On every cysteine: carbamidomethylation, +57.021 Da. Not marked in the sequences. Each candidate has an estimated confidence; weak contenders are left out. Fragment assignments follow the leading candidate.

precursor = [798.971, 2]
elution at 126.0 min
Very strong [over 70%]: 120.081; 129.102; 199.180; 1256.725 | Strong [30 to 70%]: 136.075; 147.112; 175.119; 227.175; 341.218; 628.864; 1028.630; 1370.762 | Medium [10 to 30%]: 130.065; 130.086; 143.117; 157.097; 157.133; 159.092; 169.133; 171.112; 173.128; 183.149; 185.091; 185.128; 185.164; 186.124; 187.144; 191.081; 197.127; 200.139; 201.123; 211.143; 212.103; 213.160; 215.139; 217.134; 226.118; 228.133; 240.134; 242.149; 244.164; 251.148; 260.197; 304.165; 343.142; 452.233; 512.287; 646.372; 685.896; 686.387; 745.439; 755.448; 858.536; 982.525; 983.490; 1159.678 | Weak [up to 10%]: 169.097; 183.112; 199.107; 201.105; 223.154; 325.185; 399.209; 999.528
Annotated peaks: 129.102 is y1-H2O | 130.086 is y1-NH3 | 147.112 is y1 | 199.180 is a2 | 227.175 is b2 | 325.185 is int(INP) | 341.218 is b3 | 343.142 is int(NPM) | 512.287 is int(PMGLL) | 628.864 is y11++ | 646.372 is y5 | 685.896 is y12++ | 745.439 is y6 | 858.536 is y7 | 1028.630 is y9 | 1159.678 is y10 | 1256.725 is y11 | 1370.762 is y12
Top hit: IINPMGLLVEELKK
Estimated confidence: 0.99
Formula: C73H129N17O20S | Monoisotopic mass: 1595.9321 Da | Explained intensity: 44% | Bonds covered: 8 of 13 | Source protein: Large ribosomal subunit protein mL44 (MRPL44, Q9H9J2) | Position in protein: 234-247 | Organism: Homo sapiens | Observed mass: 1595.927 Da | Residues whose order the peaks leave open: G6-L7, E10-K13

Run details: Derived from Homo sapiens. Sample conditions: run type: fraction series; strain: HEK293; material: cells; dose: 1 mg peptide; fraction: 04. Proteins were cut into peptides with trypsin. Fragmentation by HCD.